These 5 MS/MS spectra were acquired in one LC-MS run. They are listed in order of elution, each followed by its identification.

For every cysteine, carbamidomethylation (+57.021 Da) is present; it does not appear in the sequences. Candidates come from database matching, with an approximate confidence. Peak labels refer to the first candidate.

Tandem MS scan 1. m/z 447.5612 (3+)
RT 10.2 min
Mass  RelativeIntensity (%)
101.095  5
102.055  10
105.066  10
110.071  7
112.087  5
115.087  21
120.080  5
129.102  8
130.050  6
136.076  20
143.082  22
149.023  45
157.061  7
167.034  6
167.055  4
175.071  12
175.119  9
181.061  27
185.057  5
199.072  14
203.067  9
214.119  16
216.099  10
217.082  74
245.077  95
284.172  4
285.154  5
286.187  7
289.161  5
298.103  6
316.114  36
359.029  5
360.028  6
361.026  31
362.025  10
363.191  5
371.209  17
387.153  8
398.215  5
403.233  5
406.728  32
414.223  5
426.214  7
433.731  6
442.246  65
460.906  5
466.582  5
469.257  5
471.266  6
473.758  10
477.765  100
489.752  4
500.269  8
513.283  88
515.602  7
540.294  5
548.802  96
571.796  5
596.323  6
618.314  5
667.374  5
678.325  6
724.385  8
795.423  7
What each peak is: 175.119 = y1, 289.161 = y3, 371.209 = y8²⁺, 406.728 = y9²⁺, 442.246 = y10²⁺, 477.765 = y11²⁺, 513.283 = y12²⁺, 548.802 = y13²⁺, 245.077 = b2, 316.114 = b3, 387.153 = b4, 596.323 = y6-NH3, 724.385 = y8-NH3, 795.423 = y9-NH3, 398.215 = y9-NH3²⁺, 433.731 = y10-NH3²⁺, 469.257 = y11-NH3²⁺, 540.294 = y13-NH3²⁺, 298.103 = b3-H2O, 217.082 = a2, 115.087 = int(AA-CO), 143.082 = int(AA), 214.119 = int(AAA), 285.154 = int(AAAA), 102.055 = imm E, 112.087 = imm R-NH3
Peptide call: DEAAAAAGAGPR[Methyl]GGR (prob. 0.99)

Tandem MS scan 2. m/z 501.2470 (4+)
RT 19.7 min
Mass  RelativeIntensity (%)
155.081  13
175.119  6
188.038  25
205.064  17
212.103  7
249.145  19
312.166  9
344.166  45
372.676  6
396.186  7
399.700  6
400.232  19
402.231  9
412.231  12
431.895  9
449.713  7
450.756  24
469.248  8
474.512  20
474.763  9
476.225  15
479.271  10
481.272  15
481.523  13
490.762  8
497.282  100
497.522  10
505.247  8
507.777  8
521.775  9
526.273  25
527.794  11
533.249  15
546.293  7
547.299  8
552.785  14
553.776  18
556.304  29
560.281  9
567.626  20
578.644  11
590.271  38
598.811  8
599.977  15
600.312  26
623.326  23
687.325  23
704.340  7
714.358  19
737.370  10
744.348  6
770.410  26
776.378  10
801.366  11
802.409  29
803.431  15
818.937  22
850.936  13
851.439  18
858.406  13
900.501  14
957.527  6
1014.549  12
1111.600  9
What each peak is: 175.119 = y1, 476.225 = y4, 533.249 = y5, 590.271 = y6, 687.325 = y7, 344.166 = y7²⁺, 744.348 = y8, 372.676 = y8²⁺, 801.366 = y9, 449.713 = y10²⁺, 802.409 = y18²⁺, 850.936 = y19²⁺, 567.626 = y19³⁺, 599.977 = y20³⁺, 205.064 = b2, 552.785 = b12²⁺, 412.231 = y4-CH4SO, 469.248 = y5-CH4SO, 526.273 = y6-CH4SO, 623.326 = y7-CH4SO, 312.166 = y7-CH4SO²⁺, 737.370 = y9-CH4SO, 770.410 = y18-CH4SO²⁺, 818.937 = y19-CH4SO²⁺, 212.103 = int(GGP), 600.312 = y20³⁺ M+1, 851.439 = y19²⁺ M+1
Peptide call: GM[Oxidation]PPPLR[Methyl]GGPGGPGGPGGPM[Oxidation]GR (prob. 0.99)

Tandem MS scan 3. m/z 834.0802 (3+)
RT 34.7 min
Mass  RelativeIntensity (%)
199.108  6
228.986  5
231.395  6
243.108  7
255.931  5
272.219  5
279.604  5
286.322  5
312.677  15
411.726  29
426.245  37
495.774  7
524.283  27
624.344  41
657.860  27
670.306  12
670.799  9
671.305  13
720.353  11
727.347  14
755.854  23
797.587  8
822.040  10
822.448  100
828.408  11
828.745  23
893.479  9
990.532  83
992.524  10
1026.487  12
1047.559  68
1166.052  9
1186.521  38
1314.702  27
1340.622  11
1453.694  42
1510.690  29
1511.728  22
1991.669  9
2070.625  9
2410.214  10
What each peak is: 426.245 = y4, 624.344 = y6, 312.677 = y6²⁺, 822.448 = y8, 411.726 = y8²⁺, 893.479 = y9, 990.532 = y10, 495.774 = y10²⁺, 1047.559 = y11, 524.283 = y11²⁺, 1314.702 = y14, 657.860 = y14²⁺, 1026.487 = b11, 1186.521 = b12, 1340.622 = b14, 670.799 = b14²⁺, 1453.694 = b15, 727.347 = b15²⁺, 1510.690 = b16, 755.854 = b16²⁺, 828.408 = parent-NH3³⁺, 199.108 = int(PT), 243.108 = int(GGQ), 671.305 = b14²⁺ M+1, 828.745 = parent-NH3³⁺ M+1
Peptide call: GLDDAAAR[Methyl]GGQCPGLGPAPTPTPPGR (prob. 0.90)

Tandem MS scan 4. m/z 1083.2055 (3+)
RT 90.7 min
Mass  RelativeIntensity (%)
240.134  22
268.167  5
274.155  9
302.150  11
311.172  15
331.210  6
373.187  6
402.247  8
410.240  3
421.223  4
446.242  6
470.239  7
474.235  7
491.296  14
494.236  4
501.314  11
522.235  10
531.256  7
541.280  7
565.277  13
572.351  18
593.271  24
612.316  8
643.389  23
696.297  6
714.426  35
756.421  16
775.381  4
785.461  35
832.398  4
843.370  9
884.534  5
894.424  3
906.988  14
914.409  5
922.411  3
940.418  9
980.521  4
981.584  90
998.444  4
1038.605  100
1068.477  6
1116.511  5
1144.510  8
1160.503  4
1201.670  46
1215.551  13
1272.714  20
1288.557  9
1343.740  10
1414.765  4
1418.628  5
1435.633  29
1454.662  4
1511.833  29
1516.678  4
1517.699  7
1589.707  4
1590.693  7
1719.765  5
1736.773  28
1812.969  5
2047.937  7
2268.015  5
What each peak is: 331.210 = y3, 402.247 = y4, 501.314 = y5, 572.351 = y6, 643.389 = y7, 714.426 = y8, 785.461 = y9, 884.534 = y10, 981.584 = y11, 491.296 = y11²⁺, 1038.605 = y12, 1201.670 = y13, 1272.714 = y14, 1343.740 = y15, 1511.833 = y17, 756.421 = y17²⁺, 1812.969 = y20, 906.988 = y20²⁺, 980.521 = y21²⁺, 522.235 = b5, 593.271 = b6, 940.418 = b9, 1160.503 = b11, 1288.557 = b12, 1435.633 = b13, 1589.707 = b15, 1736.773 = b16, 922.411 = b9-H2O, 494.236 = a5, 565.277 = a6, 240.134 = int(PAA), 268.167 = int(PVA), 302.150 = int(PGF), 311.172 = int(PAAA), 373.187 = int(QFP), 410.240 = int(PVAAA), 470.239 = int(PGFAP), 474.235 = int(PAAAY), 531.256 = int(PAAAYG), 541.280 = int(PGFPAA), 696.297 = int(PSYGYQ)
Peptide call: GYPGFAPSYGYQFPGFPAAAYGPVAAAAVAAAR[Methyl] (prob. 0.99)

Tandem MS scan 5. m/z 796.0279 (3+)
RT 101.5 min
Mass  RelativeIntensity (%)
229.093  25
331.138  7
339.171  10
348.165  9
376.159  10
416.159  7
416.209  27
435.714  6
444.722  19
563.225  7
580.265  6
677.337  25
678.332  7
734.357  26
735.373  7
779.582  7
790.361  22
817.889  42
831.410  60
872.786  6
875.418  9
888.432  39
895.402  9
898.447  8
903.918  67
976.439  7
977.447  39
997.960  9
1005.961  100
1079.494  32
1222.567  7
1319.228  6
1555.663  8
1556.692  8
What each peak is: 677.337 = y6, 339.171 = y6²⁺, 734.357 = y7, 831.410 = y8, 416.209 = y8²⁺, 888.432 = y9, 444.722 = y9²⁺, 817.889 = y17²⁺, 875.418 = y18²⁺, 977.447 = y20²⁺, 1005.961 = y21²⁺, 1079.494 = y22²⁺, 229.093 = b3, 376.159 = b4, 1555.663 = b17, 435.714 = y9-H2O²⁺, 416.159 = b5-NH3, 563.225 = b6-NH3, 348.165 = a4, 790.361 = parent-NH3³⁺
Peptide call: GGNFGFGDSR[Methyl]GGGGNFGPGPGSNFR (prob. 0.90)

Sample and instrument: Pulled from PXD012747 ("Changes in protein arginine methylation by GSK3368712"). The biological source of the sample is Homo sapiens. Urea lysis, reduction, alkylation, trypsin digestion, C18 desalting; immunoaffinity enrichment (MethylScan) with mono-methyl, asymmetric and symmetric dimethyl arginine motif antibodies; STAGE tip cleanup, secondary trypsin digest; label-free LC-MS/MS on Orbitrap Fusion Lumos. Protein cleavage by trypsin. The fragments were produced by HCD.